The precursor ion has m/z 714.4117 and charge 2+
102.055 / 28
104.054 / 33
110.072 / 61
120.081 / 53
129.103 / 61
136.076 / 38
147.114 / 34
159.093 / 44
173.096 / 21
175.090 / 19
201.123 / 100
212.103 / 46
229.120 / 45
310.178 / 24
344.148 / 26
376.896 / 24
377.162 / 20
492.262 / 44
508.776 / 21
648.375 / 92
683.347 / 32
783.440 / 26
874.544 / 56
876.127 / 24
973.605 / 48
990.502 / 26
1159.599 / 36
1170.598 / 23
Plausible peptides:
1. NPGWVILPGLAYK	0.99
Theoretical neutral mass: 1426.7973 Da
Precursor mass error: +8.1 ppm
Explained intensity: 40%
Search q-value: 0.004
Precursor neutral mass: 1426.809 Da
Residues whose order the peaks leave open: N1-P2, G3-W4, P8-A11
Ion assignments:
102.055 / 28 = ?
104.054 / 33 = ?
110.072 / 61 = ?
120.081 / 53 = ?
129.103 / 61 = y1-H2O
136.076 / 38 = immonium Y
147.114 / 34 = y1
159.093 / 44 = immonium W
173.096 / 21 = ?
175.090 / 19 = ?
201.123 / 100 = ?
212.103 / 46 = b2
229.120 / 45 = ?
310.178 / 24 = y2
344.148 / 26 = ?
376.896 / 24 = ?
377.162 / 20 = ?
492.262 / 44 = ?
508.776 / 21 = ?
648.375 / 92 = y6
683.347 / 32 = ?
783.440 / 26 = ?
874.544 / 56 = y8
876.127 / 24 = ?
973.605 / 48 = y9
990.502 / 26 = ?
1159.599 / 36 = ?
1170.598 / 23 = ?

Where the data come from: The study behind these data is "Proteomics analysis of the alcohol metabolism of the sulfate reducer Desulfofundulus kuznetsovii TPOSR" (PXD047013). The material is from Desulfofundulus sp. TPOSR. Sample conditions: strain: TPOSR (DSM 110707); genome: GCF_011393055.1; material: cells; treatment: lactate (20 mM) as electron donor; time: mid-exponential phase. The protease here was trypsin. The spectra come from Orbitrap Exploris 480, and fragmentation was by HCD.